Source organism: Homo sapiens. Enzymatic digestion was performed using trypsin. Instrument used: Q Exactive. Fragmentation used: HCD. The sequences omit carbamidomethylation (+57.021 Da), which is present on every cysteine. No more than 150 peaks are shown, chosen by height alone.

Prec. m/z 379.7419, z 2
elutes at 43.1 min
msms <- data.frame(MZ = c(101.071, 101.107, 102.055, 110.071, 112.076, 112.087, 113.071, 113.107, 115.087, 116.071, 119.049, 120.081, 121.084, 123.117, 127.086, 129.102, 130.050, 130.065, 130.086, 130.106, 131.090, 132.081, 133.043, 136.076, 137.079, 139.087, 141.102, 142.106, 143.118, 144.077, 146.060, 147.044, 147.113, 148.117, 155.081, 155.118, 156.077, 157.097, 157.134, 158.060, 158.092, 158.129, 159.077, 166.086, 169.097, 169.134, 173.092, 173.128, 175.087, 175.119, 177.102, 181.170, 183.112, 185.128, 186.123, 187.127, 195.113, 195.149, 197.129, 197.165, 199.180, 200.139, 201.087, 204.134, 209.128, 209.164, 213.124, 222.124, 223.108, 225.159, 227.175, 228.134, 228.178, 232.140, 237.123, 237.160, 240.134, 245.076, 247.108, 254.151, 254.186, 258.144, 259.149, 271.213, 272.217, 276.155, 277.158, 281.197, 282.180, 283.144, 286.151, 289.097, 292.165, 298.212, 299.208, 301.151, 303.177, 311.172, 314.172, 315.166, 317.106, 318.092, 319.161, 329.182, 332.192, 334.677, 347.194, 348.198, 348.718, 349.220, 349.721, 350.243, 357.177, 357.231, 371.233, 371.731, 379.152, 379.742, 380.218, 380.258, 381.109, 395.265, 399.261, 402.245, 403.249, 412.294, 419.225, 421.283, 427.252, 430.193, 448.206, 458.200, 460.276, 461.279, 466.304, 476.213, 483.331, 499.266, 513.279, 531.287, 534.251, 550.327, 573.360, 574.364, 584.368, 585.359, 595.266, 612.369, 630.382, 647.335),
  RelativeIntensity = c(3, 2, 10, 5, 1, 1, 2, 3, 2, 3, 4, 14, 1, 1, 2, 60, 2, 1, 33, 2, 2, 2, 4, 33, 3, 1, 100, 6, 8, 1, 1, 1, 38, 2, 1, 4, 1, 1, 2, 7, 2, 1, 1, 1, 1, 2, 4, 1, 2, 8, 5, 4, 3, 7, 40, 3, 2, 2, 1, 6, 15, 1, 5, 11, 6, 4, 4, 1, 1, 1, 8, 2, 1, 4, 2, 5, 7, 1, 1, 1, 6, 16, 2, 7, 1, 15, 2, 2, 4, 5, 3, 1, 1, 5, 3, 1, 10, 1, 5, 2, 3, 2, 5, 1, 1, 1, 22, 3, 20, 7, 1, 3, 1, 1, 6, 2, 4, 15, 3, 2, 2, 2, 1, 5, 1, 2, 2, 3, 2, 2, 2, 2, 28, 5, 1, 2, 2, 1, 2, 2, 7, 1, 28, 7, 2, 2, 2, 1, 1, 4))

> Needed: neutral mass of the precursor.
Multiplying (m/z − 1.00728) by 2 gives a neutral mass of 757.469 Da.

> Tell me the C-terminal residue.
Lysine, written K.

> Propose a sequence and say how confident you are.
1. KAVLAEK, probability 90%

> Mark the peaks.
a1 at 101.107 | E immonium at 102.055 | y1-H2O at 129.102 | y1-NH3 at 130.086 | y1-NH3+i at 131.090 | y1 at 147.113 | y1+i at 148.117 | b2-NH3 at 183.112 | b2 at 200.139 | y4-NH3^2 at 222.124 | y2-H2O at 258.144 | y2-H2O+i at 259.149 | a3 at 271.213 | a3+i at 272.217 | y2 at 276.155 | y2+i at 277.158 | b3-H2O at 281.197 | b3-NH3 at 282.180 | b3 at 299.208 | int. LAE at 314.172 | y3-H2O at 329.182 | y3 at 347.194 | y3+i at 348.198 | precursor-NH3^2 at 371.233 | precursor-NH3^2+i at 371.731 | precursor^2 at 379.742 | b4-NH3 at 395.265 | b4 at 412.294 | y4 at 460.276 | y4+i at 461.279 | b5-NH3 at 466.304 | b5 at 483.331 | b6 at 612.369 | y6 at 630.382

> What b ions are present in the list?
b2, b3, b4, b5 and b6.

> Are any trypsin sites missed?
1 (after K1).